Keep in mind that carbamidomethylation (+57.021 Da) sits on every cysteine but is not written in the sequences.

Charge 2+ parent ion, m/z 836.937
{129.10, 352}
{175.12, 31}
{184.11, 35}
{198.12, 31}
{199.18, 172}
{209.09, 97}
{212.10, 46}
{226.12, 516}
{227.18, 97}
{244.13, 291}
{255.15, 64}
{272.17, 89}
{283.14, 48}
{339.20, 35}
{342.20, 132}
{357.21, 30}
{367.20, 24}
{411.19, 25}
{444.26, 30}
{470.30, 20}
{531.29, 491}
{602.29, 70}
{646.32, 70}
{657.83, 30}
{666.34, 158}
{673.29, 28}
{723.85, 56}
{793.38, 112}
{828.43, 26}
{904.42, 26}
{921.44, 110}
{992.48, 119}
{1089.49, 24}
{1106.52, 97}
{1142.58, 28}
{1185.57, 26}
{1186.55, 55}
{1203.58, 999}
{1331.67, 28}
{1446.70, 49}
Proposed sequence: LLDKPNAQFDSTAPR
Assignment confidence: very high
Modifications: none; Calculated monoisotopic mass: 1671.8580 Da; Matched intensity: 77%; Bonds covered: 12 of 14; Protein's organism: Homo sapiens; Order not fixed by the main ion series: T12-A13
Peak identities: y1 (175.12), int. PN-CO (184.11), a2 (199.18), int. PN (212.10), b2 (227.18), int. DK (244.13), y2-NH3 (255.15), y2 (272.17), int. PNA (283.14), b3 (342.20), int. LDK (357.21), y4 (444.26), b4 (470.30), y5 (531.29), y11^2+ (602.29), y6 (646.32), y12-NH3^2+ (657.83), y12^2+ (666.34), int. PNAQFD (673.29), y13^2+ (723.85), y7 (793.38), precursor-NH3^2+ (828.43), y8-NH3 (904.42), y8 (921.44), y9 (992.48), y10-NH3 (1089.49), y10 (1106.52), b10 (1142.58), y11-H2O (1185.57), y11-NH3 (1186.55), y11 (1203.58), y12 (1331.67), y13 (1446.70)

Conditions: Taxonomy: Homo sapiens. Ions fragmented via HCD.